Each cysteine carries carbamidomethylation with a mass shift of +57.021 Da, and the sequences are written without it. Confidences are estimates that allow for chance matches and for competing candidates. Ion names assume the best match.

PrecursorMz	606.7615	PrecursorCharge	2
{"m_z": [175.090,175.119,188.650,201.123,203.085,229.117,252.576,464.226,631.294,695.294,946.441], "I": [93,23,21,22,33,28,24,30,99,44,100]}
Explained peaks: y1 = 175.119; y4 = 464.226; y6 = 695.294; b2 = 203.085; y6-CH4SO = 631.294; y9-CH4SO = 946.441; a2 = 175.090; internal DL-CO = 201.123; internal DL = 229.117
Peptide call: AMSDLCAAAM(ox)R
How sure: probable, 90%
Modified residues: oxidation on M10
Precursor mass error: -1.0 ppm
Explained intensity: 91%
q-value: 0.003
Protein: 4-hydroxy-tetrahydrodipicolinate synthase (dapA, Q9I4W3)
Location: 213-223
Measured neutral mass: 1211.508 Da
Order not shown by the fragments: A1-M2, S3-L5, C6-A7, A8-M10

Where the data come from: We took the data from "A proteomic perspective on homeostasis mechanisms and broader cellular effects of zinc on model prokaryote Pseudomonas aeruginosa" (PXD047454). Species sampled: Pseudomonas aeruginosa PAO1. Experimental condition: material: cells; medium: M9 minimal medium; time: 16 h (mid-log phase). Digestion was done with trypsin. Data acquired on Q Exactive.